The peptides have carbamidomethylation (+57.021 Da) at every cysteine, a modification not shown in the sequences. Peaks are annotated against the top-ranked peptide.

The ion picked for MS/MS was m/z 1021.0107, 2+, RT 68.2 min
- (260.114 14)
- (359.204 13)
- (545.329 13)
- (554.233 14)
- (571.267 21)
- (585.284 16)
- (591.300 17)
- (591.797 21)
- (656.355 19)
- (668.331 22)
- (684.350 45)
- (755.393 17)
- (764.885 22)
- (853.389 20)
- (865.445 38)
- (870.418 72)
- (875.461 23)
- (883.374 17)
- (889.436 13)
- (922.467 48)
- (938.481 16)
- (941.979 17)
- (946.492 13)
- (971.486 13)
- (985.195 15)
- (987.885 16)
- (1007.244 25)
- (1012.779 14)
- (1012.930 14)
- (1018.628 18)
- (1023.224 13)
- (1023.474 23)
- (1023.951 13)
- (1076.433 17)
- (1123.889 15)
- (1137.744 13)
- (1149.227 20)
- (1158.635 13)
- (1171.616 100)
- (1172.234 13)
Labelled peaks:
571.27 → b5
684.35 → b6
755.39 → b7
853.39 → b8-NH3
870.42 → b8
875.46 → y7
938.48 → b17^2+
946.49 → y8
971.49 → y17^2+
1171.62 → y10
Peptide call: VLDENLADPQAEDRPLVF (confidence 0.85)
Elemental formula: C90H141N23O31
Mass error: -4.7 ppm
Bond coverage: 8 of 17
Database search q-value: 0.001
From protein: Protein PML (PML, P29590)
Location: 595-612
Taxon: Homo sapiens
Cleavage: one end was not made by the enzyme
Residues the ladder does not order: L2-N5, P9-Q10, E12-V17

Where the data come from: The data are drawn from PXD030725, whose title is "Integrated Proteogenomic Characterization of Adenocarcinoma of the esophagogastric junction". Biological source: Homo sapiens. Recorded for this sample: material: esophagogastric junction tissue. The proteins had been digested by trypsin. The instrument used was autoflex.